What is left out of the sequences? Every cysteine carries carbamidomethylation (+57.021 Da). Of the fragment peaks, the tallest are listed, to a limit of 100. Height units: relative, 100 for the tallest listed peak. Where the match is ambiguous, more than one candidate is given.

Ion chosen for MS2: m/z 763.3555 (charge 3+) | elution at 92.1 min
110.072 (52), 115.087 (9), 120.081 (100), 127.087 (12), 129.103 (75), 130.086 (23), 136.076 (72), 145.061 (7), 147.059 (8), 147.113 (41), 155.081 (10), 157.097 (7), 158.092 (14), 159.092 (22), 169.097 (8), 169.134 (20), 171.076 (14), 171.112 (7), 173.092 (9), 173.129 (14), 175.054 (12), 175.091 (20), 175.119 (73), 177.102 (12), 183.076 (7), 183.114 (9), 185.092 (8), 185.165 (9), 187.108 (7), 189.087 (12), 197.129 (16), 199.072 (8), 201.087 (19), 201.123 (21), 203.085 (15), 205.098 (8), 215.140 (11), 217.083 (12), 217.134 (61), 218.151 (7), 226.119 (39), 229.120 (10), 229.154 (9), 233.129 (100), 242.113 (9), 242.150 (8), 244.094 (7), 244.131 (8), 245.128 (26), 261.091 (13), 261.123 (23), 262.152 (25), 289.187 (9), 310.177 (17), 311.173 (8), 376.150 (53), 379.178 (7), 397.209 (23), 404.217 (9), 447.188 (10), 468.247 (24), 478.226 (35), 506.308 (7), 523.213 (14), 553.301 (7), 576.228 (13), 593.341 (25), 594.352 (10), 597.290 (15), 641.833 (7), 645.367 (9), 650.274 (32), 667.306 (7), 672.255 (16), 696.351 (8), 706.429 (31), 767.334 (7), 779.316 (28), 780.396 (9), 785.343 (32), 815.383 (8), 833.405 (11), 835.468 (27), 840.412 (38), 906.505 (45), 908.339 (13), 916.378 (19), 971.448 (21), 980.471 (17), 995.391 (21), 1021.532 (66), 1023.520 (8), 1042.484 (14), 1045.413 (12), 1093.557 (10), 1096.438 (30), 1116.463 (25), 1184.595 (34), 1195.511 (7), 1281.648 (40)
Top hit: EALKEFDFLVTSEEGDSESR, probability 0.99
Calculated mass: 2287.0492 Da | Precursor mass error: -2.0 ppm | Backbone bonds with an ion: 11 of 19 | Protein's organism: Felis catus | Order not shown by the fragments: E1-A2, L3-D7, S12-E13, G15-D16, S17-E18
Fragment ions:
175.119	y1 +R
262.152	y2 +S
478.226	y4 +SE
650.274	y6 +GD
779.316	y7 +E
995.391	y9 +SE
1096.438	y10 +T
1195.511	y11 +V
201.087	b2 +EA
833.405	b7
980.471	b8 +F
1093.557	b9 +L
158.092	y1-NH3
245.128	y2-NH3
576.228	y5-NH3
183.076	b2-H2O
553.301	b5-H2O
173.092	a2
120.081	immonium F
Likely interfering peptide: GSSHSTDLMEAMAMGSVEASYK [z=3] - b2 145.061, y1 147.113, y2 310.177, y3 397.209, y4 468.247, y5 597.290, b7 672.255, b8 785.343, y8 840.412, b9 916.378, y9 971.448, y10 1042.484, b11 1116.463

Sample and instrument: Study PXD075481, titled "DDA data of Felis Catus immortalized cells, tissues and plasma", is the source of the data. The sample under study is from Felis catus. The sample: material: brain tissue; health: healthy. Protease: trypsin. Fragment spectra were generated by HCD and measured on Q Exactive HF.